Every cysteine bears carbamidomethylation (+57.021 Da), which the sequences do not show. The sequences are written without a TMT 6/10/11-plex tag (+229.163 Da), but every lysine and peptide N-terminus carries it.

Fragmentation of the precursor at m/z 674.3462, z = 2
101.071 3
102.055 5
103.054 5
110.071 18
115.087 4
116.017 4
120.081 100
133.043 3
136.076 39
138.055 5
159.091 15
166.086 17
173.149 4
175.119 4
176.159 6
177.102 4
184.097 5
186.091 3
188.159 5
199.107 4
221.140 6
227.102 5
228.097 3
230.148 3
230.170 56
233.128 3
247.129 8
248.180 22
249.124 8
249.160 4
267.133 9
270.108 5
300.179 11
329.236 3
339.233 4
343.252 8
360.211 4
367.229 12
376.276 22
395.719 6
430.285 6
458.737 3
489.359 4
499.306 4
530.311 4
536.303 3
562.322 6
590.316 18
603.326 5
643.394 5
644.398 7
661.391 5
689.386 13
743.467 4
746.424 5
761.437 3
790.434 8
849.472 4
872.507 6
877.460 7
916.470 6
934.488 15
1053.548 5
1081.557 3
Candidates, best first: {"LSCVTSGFTF": "99%"}
Elemental formula: C58[13C]4H95N12[15N]O18S; Precursor mass error: +2.6 ppm; Bond coverage: 9 of 9; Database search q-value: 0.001; Observed mass: 1346.678 Da; Specificity: one end was not made by the enzyme
Identified fragments:
imm(F): 120.081
imm(C(cam)): 133.043
y1: 166.086
cleaved tag: 230.170
y2-H2O: 249.124
y2: 267.133
b1: 343.252
b2: 430.285
a3: 562.322
b3: 590.316
a4: 661.391
b4: 689.386
b5: 790.434
a6: 849.472
b6: 877.460
b7-H2O: 916.470
b7: 934.488
b8: 1081.557

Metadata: Sample: Canis lupus familiaris. Recorded for this sample: material: blood plasma. Cleaved with trypsin. Spectrometer: Q Exactive Plus.